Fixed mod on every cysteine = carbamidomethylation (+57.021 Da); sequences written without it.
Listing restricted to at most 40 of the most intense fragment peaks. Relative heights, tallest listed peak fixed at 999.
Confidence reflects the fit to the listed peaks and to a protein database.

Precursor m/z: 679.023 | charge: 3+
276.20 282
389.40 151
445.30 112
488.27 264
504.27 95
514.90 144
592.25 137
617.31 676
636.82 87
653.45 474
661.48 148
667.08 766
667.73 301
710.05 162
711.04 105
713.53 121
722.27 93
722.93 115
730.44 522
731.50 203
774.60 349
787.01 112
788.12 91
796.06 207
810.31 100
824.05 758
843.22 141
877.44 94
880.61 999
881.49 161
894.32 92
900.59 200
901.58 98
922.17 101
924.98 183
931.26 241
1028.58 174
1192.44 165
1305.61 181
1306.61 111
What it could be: {"SVEEFGNMIQGIIEVLTR": "99%"}
Mods: none; Elemental formula: C89H147N23O29S; Share of listed intensity explained: 77%; Bond coverage: 14 of 17; Neutral mass: 2034.047 Da
Fragment assignments: 276.20 y2; 488.27 y4; 617.31 y5; 730.44 y6; 900.59 y8; 1028.58 y9; 514.90 y9²⁺; 636.82 y11²⁺; 722.27 y13²⁺; 796.06 y14²⁺; 924.98 y16²⁺; 445.30 b4; 592.25 b5; 894.32 b8; 504.27 b9²⁺; 1192.44 b11; 1305.61 b12; 653.45 b12²⁺; 710.05 b13²⁺; 774.60 b14²⁺; 824.05 b15²⁺; 880.61 b16²⁺; 931.26 b17²⁺; 787.01 y14-H2O²⁺; 922.17 b17-H2O²⁺; 713.53 y13-H2O²⁺ or y6-NH3; 731.50 y6 13C; 901.58 y8 13C; 1306.61 b12 13C

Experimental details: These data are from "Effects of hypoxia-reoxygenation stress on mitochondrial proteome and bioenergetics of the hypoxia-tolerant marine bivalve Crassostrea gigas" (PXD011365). Material from Magallana gigas was analysed. Experimental condition: material: gill mitochondria; extract: phosphoprotein-enriched mitochondrial proteins. The protease here was trypsin. Fragments were measured at unit resolution, so match them within 0.5 m/z.